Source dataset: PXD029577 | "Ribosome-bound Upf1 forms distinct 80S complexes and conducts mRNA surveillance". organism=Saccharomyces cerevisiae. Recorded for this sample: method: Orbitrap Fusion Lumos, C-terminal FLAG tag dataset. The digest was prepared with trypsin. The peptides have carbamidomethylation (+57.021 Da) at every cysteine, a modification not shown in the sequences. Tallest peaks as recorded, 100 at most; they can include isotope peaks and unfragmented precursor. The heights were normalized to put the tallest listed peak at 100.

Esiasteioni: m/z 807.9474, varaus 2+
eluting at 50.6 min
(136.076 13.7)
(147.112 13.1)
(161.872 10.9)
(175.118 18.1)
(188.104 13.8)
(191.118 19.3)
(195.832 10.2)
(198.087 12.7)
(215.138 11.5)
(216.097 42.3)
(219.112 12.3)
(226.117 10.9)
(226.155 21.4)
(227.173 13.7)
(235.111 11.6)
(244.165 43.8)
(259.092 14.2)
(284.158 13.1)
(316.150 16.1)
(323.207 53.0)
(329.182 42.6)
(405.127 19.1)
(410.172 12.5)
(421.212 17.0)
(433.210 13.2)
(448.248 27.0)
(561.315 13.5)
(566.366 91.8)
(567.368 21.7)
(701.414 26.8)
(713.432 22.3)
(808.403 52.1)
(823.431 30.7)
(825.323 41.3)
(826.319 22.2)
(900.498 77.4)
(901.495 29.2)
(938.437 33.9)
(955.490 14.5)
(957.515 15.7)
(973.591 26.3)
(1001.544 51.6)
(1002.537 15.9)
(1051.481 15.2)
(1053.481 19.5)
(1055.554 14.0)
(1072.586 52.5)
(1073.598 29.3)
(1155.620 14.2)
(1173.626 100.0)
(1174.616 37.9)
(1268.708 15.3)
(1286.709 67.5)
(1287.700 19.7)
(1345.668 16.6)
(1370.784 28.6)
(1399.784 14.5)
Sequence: NTLLTATPIELICR
Reliability: 99%
Molecular formula: C70H123N19O22S; Monoisotopic mass: 1613.8811 Da; Precursor mass error: -0.5 ppm; Intensity explained: 41%; Backbone bonds with an ion: 8 of 13; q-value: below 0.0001; Source protein: Suppressor of mar1-1 protein (SUM1, P46676); Precursor neutral mass: 1613.880 Da; Order not shown by the fragments: N1-T2, P8-E10, L11-C13
What each peak is: y1 (175.118); y4 (561.315); y7 (900.498); y8 (1001.544); y9 (1072.586); y10 (1173.626); y11 (1286.709); y12 (1399.784); b2 (216.097); b3 (329.182); y9-NH3 (1055.554); y10-H2O (1155.620); y11-H2O (1268.708); b2-H2O (198.087); a2 (188.104); internal TL (215.138); internal LL (227.173); y7 isotope (901.495); y9 isotope (1073.598)